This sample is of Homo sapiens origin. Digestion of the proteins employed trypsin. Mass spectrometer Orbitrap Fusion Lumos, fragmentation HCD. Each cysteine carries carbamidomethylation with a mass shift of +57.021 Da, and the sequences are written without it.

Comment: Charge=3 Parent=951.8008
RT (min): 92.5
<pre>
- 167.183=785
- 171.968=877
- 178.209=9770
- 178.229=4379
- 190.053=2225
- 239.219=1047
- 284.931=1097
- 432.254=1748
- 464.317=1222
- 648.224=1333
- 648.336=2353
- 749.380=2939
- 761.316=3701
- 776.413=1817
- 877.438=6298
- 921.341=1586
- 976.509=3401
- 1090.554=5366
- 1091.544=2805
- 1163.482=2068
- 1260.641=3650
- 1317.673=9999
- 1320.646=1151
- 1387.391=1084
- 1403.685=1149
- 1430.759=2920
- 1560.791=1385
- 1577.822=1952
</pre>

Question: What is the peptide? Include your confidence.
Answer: [+42.0106]-M[+15.9949]ENSQLCK[+114.0429]LFIGGLNVQTSESGLR [99%]

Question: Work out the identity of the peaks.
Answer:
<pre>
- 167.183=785 [none]
- 171.968=877 [none]
- 178.209=9770 [none]
- 178.229=4379 [none]
- 190.053=2225 [b1]
- 239.219=1047 [none]
- 284.931=1097 [none]
- 432.254=1748 [y4]
- 464.317=1222 [none]
- 648.224=1333 [b5]
- 648.336=2353 [y6]
- 749.380=2939 [y7]
- 761.316=3701 [b6]
- 776.413=1817 [none]
- 877.438=6298 [y8]
- 921.341=1586 [b7]
- 976.509=3401 [y9]
- 1090.554=5366 [y10]
- 1091.544=2805 [none]
- 1163.482=2068 [b8]
- 1260.641=3650 [y12]
- 1317.673=9999 [y13]
- 1320.646=1151 [none]
- 1387.391=1084 [none]
- 1403.685=1149 [none]
- 1430.759=2920 [y14]
- 1560.791=1385 [y15-17]
- 1577.822=1952 [y15]
</pre>

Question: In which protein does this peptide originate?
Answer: Heterogeneous nuclear ribonucleoprotein A0 (HNRNPA0, Q13151), residues 1 to 24.

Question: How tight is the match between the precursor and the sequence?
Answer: Against the calculated m/z of 951.8005, the error is +0.3 ppm.

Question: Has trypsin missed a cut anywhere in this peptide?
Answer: No, none.

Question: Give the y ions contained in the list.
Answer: y4, y6, y7, y8, y9, y10, y12, y13, y14 and y15.